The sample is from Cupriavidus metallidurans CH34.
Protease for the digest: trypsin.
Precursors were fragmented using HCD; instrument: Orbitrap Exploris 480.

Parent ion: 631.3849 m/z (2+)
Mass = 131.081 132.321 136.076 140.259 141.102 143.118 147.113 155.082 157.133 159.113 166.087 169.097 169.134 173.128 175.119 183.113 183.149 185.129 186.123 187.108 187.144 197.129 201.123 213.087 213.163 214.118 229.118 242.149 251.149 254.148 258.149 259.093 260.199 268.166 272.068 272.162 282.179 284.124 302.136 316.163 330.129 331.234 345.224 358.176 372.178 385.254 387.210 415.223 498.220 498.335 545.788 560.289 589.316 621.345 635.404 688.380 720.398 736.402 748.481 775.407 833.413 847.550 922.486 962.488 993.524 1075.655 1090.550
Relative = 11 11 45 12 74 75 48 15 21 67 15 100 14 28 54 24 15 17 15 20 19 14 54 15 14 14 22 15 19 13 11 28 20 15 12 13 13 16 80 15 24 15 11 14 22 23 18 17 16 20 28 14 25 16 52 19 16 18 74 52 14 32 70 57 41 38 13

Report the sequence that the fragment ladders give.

The uncharged mass of the precursor at m/z 631.3849 (2+) is 1260.755 Da.

y-ion ladder, read starting at the C-terminus, from H2O plus a proton (19.018):
y1 175.119: +156.101 = R
y3 385.254: +210.135 = tentatively L/I + P, order unknown
y4 498.335: +113.081 = L/I
y5 635.404: +137.069 = H
y6 748.481: +113.077 = L/I
y7 847.550: +99.069 = V
y9 1075.655: +228.105 = tentatively D + L/I, or E + V, or M + P, or N + N, order unknown
Last y ion to MH+: 186.11 = tentatively S + V, order unknown

b series, read from the N-terminus, beginning at a proton (1.007):
b2 187.108: +186.101 = tentatively S + V, order unknown
b3 302.136: +115.028 = D
b4 415.223: +113.087 = L/I

The steps fix [186.101]DLVLHL[210.135]R, where a mass stands for residues that they leave open. Read L as L or I.

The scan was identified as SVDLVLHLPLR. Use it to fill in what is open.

SV accounts for the 186.101 gap (calc. 186.100).
PL accounts for the 210.135 gap (calc. 210.137).
Calculated mass 1260.755 Da; observed 1260.755 Da.

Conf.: 99%
Annotation: 175.119 (y1), 385.254 (y3), 498.335 (y4), 635.404 (y5), 748.481 (y6), 847.550 (y7), 1075.655 (y9), 187.108 (b2), 302.136 (b3), 415.223 (b4), 169.097 (b2-H2O), 284.124 (b3-H2O), 159.113 (a2)
Further peaks fit a co-eluting peptide: GIPAFSVEEALK/2 at m/z 630.85, with 147.113 (y1), 268.166 (b3), 331.234 (y3), 589.316 (y5), 922.486 (y8), 993.524 (y9)